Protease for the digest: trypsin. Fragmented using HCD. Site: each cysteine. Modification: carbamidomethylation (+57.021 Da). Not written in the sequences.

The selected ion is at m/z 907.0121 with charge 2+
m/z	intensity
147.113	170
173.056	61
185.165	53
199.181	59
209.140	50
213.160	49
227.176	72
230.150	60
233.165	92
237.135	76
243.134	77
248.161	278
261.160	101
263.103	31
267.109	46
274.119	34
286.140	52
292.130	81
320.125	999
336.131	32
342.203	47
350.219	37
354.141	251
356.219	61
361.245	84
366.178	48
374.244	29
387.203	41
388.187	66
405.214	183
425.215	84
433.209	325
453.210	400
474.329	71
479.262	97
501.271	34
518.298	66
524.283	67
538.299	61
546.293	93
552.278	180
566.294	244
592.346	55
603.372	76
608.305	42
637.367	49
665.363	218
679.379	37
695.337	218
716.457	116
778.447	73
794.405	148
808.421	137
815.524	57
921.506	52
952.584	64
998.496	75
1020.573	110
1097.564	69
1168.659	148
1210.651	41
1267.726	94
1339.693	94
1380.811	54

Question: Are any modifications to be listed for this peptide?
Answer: No, nothing to report.

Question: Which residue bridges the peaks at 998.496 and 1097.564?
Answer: The peaks are 99.068 apart, matching valine (V) with residue mass 99.068.

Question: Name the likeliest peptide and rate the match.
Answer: {"GDFLLVSEHVIELLTK": "99%"}

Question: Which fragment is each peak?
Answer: {"b3": 320.13, "internal VSEH": 453.21, "b4": 433.21, "y2": 248.16, "internal SEH": 354.14, "a4": 405.21, "y1": 147.11, "y10": 1168.66, "y6": 716.46, "internal FL": 261.16, "internal EHVI": 479.26, "b12": 1339.69, "y11": 1267.73, "b5": 546.29, "internal FL-CO": 233.17, "y3": 361.25, "a3": 292.13, "internal IE": 243.13, "y5": 603.37, "internal HV": 237.14, "b9": 998.50, "internal LL": 227.18, "y4": 474.33, "b10": 1097.56, "a5": 518.30, "y8": 952.58, "internal IEL": 356.22, "b2": 173.06, "y2-H2O": 230.15, "internal LL-CO": 199.18, "y7": 815.52, "y12": 1380.81, "internal LV-CO": 185.17, "internal HV-CO": 209.14, "internal LV": 213.16, "internal EHV": 366.18, "internal VIE": 342.20, "internal EH": 267.11, "b11": 1210.65, "internal HVI": 350.22, "internal SEH-H2O": 336.13, "internal DF": 263.10, "internal FLL": 374.24}

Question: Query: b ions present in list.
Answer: b2, b3, b4, b5, b9, b10, b11 and b12.

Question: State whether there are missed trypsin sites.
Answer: Zero.